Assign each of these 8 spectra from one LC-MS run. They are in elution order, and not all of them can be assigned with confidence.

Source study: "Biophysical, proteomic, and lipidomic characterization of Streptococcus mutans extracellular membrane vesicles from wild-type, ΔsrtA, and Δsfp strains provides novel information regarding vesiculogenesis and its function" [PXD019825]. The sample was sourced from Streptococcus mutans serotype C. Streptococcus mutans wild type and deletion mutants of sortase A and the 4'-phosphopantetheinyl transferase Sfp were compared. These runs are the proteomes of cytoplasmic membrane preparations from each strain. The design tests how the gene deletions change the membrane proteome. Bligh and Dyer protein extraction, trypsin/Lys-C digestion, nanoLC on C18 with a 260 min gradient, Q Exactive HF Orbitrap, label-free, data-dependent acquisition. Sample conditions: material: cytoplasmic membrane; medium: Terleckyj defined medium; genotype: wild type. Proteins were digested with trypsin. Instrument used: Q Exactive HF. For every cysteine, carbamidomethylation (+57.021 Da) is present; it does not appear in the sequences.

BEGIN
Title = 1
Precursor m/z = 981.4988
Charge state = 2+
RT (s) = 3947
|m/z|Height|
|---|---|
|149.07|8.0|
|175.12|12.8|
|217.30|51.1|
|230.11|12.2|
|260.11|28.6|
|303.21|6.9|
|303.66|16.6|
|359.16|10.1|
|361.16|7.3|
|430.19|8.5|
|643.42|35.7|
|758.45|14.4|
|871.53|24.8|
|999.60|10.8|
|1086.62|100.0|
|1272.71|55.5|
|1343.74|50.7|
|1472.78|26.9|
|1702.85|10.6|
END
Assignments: nothing assigned
What it could be: no peptide assigned
Several fragments fit a peptide of similar m/z: MQTQEAWSQIDVQLKR (2+), giving y1 175.12, b2 260.11, b3 361.16, y5 643.42, y6 758.45, y7 871.53, y8 999.60, y9 1086.62, y10 1272.71, y11 1343.74, y12 1472.78

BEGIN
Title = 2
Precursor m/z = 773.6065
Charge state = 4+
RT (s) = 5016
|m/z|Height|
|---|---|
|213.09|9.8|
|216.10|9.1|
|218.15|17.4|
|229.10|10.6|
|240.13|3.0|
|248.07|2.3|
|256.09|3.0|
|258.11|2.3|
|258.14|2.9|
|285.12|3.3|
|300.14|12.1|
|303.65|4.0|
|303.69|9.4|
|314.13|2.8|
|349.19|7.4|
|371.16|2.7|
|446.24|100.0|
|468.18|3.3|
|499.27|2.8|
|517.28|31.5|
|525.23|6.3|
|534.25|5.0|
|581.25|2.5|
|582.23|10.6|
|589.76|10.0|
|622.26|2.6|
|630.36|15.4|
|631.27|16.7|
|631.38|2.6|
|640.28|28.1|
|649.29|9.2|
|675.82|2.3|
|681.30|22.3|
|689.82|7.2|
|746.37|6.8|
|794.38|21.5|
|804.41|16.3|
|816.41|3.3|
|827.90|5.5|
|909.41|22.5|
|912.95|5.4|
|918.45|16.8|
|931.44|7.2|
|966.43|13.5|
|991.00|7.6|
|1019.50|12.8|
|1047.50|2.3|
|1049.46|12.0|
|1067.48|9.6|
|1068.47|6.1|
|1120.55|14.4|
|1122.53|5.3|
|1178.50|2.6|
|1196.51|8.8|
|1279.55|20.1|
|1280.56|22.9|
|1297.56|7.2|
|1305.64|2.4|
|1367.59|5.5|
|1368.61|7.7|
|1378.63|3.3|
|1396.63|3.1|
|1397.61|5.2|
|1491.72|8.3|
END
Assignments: nothing assigned
What it could be: unidentified

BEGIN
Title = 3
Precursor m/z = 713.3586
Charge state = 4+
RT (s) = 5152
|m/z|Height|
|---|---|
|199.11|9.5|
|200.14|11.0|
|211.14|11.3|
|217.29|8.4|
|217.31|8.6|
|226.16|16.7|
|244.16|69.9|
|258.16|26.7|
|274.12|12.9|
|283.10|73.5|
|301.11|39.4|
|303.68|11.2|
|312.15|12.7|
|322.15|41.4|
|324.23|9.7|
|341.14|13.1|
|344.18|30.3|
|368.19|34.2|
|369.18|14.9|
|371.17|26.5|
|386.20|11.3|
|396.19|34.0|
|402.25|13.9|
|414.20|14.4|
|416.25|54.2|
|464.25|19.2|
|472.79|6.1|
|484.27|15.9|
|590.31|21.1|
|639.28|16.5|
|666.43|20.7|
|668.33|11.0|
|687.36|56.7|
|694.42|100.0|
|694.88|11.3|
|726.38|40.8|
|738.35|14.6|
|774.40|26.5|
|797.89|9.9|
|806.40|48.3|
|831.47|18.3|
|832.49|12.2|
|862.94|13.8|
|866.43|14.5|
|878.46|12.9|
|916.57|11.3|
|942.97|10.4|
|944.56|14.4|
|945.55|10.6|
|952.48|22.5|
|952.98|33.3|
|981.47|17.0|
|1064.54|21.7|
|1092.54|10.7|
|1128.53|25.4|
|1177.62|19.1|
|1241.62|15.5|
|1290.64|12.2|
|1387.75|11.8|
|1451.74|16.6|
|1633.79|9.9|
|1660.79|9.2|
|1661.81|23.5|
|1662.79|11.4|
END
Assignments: nothing assigned
What it could be: unidentified

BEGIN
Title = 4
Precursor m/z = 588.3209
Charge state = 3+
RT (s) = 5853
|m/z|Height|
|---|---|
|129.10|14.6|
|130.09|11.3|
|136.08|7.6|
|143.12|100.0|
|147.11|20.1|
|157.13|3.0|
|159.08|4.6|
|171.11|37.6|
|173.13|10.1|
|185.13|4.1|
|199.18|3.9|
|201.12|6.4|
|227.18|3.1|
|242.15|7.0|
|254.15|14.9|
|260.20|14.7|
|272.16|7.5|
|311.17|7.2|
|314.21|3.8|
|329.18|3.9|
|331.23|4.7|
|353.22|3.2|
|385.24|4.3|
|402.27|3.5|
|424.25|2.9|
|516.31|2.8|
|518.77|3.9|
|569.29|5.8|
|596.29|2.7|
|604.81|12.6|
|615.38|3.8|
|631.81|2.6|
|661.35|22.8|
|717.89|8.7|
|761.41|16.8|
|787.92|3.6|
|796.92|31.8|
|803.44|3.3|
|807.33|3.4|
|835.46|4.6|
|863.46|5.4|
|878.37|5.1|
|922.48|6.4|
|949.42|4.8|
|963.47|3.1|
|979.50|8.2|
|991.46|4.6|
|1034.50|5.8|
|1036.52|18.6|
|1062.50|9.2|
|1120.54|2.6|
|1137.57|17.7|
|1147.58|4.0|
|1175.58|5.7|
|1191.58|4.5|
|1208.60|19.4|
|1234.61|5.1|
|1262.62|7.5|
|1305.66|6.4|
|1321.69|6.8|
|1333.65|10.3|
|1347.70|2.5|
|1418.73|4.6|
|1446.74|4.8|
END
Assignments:
ion	m/z
y1 +K	147.11
y2 +I	260.20
y13++	796.92
b2 +AV	171.11
y1-H2O	129.10
y1-NH3	130.09
y13-H2O++	787.92
b4-H2O	353.22
a2	143.12
What it could be: {"AVSINKTRENNFEIK": "low"}

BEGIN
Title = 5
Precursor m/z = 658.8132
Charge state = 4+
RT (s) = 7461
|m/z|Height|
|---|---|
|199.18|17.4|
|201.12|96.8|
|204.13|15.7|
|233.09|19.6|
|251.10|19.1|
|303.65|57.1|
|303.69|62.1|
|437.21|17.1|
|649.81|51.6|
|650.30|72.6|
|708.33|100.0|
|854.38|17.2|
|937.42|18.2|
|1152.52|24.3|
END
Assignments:
ion	m/z
b2 +SI	201.12
What it could be: {"SISINLM(+15.99)GRSTSGFCQGGGVGGFGGGR": "very low"}

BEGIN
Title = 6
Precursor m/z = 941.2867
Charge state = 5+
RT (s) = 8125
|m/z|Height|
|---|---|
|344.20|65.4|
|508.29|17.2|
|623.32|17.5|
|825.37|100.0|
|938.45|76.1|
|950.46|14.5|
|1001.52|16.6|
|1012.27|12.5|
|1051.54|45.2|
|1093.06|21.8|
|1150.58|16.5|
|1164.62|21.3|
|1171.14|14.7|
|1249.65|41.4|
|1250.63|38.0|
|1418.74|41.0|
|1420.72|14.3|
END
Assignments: nothing assigned
What it could be: unidentified

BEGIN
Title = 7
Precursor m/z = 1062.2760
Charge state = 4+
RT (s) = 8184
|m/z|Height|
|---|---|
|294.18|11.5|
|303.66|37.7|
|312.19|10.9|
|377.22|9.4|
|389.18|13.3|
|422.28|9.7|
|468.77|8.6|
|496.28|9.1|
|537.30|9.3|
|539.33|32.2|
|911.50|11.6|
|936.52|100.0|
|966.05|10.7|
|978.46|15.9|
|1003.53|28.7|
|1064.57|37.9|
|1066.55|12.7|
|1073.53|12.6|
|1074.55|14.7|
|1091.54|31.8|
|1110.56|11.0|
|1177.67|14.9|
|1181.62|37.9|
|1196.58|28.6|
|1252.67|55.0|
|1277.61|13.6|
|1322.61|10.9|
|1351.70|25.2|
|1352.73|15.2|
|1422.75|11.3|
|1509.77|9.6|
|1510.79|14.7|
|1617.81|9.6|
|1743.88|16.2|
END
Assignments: nothing assigned
What it could be: unknown

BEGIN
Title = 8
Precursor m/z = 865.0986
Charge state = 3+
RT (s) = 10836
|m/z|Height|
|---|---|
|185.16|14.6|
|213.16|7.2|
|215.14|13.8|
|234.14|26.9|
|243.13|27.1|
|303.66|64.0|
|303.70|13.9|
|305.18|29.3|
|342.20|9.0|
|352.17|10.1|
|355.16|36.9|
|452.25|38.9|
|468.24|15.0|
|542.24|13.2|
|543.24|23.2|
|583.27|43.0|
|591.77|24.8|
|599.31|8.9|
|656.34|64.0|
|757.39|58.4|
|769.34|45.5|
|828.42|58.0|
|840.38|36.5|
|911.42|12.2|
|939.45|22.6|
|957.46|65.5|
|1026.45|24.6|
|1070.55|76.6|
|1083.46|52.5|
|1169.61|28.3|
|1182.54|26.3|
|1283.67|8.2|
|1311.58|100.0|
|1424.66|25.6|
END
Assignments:
ion	m/z
y2 +SK	234.14
b2 +LE	243.13
b5 +IEN	599.31
b10-NH3	1169.61
a2	215.14
What it could be: {"LEIENPITLYAMPAGESISNESSK": "very low"}